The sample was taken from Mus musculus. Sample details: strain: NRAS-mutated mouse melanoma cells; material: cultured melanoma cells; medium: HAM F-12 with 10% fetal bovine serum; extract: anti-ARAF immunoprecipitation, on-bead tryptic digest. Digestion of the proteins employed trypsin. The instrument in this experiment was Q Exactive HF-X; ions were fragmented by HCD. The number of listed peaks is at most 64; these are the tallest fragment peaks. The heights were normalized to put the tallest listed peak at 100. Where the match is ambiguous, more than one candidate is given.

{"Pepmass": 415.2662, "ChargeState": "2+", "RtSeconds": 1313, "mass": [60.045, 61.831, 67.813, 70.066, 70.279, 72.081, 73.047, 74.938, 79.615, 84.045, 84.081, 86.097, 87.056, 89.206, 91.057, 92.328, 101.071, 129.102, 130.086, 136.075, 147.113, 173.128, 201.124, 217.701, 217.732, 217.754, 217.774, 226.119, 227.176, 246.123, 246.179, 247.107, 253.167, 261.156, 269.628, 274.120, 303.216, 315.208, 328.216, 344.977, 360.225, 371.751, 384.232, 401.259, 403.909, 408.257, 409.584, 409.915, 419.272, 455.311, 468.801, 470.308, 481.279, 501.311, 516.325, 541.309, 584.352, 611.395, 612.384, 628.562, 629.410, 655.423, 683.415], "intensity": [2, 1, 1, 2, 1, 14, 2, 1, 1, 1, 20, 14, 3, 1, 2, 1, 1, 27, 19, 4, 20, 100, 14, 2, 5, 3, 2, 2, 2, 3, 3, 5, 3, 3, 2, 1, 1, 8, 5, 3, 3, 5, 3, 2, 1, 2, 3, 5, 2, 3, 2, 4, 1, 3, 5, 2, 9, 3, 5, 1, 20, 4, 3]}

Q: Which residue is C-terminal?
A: Lysine, written K.

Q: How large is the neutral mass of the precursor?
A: From (m/z − 1.00728) × 2 we get 828.518 Da.

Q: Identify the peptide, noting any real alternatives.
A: SIIRNVK
ID confidence: confident, 99%

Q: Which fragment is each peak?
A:
  60.045 a1
  72.081 V immonium
  84.081 K-NH3 immonium
  86.097 L/I immonium
  87.056 N immonium
  129.102 y1-H2O
  130.086 y1-NH3
  147.113 y1
  173.128 a2
  201.124 b2
  227.176 int II
  246.179 y2
  315.208 y5++
  360.225 y3
  371.751 y6++
  384.232 int IRN
  470.308 b4
  516.325 y4
  584.352 b5
  612.384 y5-NH3
  629.410 y5
  655.423 a6
  683.415 b6

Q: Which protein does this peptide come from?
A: Small ribosomal subunit protein eS28 (Rps28, P62858), residues 41 to 47.